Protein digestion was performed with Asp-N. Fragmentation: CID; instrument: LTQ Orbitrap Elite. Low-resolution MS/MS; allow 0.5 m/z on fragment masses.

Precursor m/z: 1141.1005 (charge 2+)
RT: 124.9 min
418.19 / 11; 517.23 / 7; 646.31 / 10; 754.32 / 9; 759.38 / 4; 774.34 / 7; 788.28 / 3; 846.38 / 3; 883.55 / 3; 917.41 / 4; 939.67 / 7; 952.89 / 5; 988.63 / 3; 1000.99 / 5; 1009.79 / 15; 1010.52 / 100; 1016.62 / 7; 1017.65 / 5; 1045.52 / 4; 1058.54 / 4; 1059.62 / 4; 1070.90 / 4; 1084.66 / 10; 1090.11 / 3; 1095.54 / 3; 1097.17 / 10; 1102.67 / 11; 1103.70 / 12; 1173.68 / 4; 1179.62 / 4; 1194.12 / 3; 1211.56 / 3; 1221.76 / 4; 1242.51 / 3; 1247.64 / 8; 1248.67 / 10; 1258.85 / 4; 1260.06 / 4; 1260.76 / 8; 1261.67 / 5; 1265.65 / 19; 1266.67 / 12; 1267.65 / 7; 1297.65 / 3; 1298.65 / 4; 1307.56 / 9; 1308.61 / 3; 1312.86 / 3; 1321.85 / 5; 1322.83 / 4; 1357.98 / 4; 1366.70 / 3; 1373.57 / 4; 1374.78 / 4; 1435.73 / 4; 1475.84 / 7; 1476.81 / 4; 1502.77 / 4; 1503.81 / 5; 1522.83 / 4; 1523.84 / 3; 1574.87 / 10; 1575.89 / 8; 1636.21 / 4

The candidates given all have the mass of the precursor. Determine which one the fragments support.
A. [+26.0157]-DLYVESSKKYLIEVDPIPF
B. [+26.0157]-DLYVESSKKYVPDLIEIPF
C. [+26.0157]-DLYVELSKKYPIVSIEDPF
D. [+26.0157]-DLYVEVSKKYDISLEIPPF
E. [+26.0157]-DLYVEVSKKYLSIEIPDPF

It's C: [+26.0157]-DLYVELSKKYPIVSIEDPF.

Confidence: highly likely, 85%
Fragment matches:
b3	418.19
b4	517.23
b5	646.31
b6	759.38
b7	846.38
b17(2+)	1010.52
y9	1016.62
y9 isotope	1017.65
b9-H2O	1084.66
b9	1102.67
y10	1179.62
b10-H2O	1247.64
b10-NH3	1248.67
b10	1265.65
b10 isotope	1266.67
y11	1307.56
y11 isotope	1308.61
y12	1435.73
b12	1475.84
b12 isotope	1476.81
y13	1522.83
y13 isotope	1523.84
b13	1574.87
b13 isotope	1575.89